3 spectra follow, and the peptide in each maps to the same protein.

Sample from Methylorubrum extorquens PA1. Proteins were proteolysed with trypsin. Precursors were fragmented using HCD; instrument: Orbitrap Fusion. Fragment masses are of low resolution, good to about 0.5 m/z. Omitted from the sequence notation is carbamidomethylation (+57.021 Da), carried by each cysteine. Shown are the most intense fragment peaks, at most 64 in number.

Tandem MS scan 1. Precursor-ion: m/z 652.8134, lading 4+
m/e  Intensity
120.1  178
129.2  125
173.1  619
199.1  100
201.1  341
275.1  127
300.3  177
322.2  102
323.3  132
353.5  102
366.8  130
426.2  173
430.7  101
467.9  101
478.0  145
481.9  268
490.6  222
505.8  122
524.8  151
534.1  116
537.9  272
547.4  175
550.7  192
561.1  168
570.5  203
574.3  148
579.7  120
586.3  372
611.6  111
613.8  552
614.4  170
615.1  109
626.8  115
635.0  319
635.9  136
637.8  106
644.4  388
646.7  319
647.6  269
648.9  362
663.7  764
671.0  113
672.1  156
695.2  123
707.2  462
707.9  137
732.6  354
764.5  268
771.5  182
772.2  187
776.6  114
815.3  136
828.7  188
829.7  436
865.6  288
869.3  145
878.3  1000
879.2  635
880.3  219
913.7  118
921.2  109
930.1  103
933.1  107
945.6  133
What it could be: {"PRSDYLFTSESVSEGHPDKVSDR": 0.99}
Interpreted peaks:
505.8,y9²⁺
570.5,y10²⁺
613.8,y11²⁺
663.7,y12²⁺
707.2,y13²⁺
771.5,y14²⁺
815.3,y15²⁺
865.6,y16²⁺
732.6,b6
366.8,b6²⁺
828.7,b15²⁺
945.6,b17²⁺
120.1,Imm-F

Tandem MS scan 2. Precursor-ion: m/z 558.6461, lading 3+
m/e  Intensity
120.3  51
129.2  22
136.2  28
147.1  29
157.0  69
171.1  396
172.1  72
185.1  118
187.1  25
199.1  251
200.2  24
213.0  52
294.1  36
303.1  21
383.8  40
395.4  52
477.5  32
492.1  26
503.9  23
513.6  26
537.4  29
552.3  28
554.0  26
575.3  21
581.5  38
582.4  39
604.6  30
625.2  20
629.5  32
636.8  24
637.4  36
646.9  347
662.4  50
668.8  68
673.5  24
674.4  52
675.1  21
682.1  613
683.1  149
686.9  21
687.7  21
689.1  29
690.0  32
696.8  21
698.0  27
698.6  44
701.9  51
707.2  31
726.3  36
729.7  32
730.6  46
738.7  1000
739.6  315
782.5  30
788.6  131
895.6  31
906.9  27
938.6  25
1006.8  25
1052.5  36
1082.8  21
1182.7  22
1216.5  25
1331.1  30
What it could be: {"VVIAGEVRGPDSVTFK": 0.99}
Interpreted peaks:
395.4,y3
581.5,y5
1006.8,y9
503.9,y9²⁺
682.1,y13²⁺
738.7,y14²⁺
199.1,b2
129.2,y1-H2O
171.1,a2
120.3,Imm-F

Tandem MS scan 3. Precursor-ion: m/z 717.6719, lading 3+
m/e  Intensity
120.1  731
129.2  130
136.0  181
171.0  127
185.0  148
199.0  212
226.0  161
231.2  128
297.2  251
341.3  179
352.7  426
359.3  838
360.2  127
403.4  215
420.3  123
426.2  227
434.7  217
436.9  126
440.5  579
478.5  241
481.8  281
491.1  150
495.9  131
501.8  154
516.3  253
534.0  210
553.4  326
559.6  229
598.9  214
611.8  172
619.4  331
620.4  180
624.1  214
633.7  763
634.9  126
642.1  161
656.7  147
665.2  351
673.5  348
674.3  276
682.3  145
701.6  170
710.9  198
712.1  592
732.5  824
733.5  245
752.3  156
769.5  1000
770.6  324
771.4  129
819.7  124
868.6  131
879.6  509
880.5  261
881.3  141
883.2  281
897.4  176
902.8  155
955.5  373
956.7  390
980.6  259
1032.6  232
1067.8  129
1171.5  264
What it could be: {"PRSDYLFTSESVSEGHPDK": 0.99}
Interpreted peaks:
359.3,y3
553.4,y5
682.3,y6
769.5,y7
868.6,y8
955.5,y9
341.3,b3
619.4,b5
732.5,b6
879.6,b7
440.5,b7²⁺
980.6,b8
491.1,b8²⁺
598.9,b10²⁺
701.6,y13-H2O²⁺
819.7,b15-H2O²⁺
478.5,y9²⁺ or y4-H2O
633.7,y17³⁺ or b11-H2O²⁺
712.1,precursor-H2O³⁺
120.1,Imm-F
360.2,y3 13C
733.5,b6 13C
770.6,y7 13C
880.5,b7 13C

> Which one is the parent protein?
S-adenosylmethionine synthase (metK, A9W731).

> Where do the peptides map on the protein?
PRSDYLFTSESVSEGHPDK (2-20), PRSDYLFTSESVSEGHPDKVSDR (2-24), VVIAGEVRGPDSVTFK (53-68).

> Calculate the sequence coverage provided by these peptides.
They cover 10% of the protein, 39 of its 391 residues.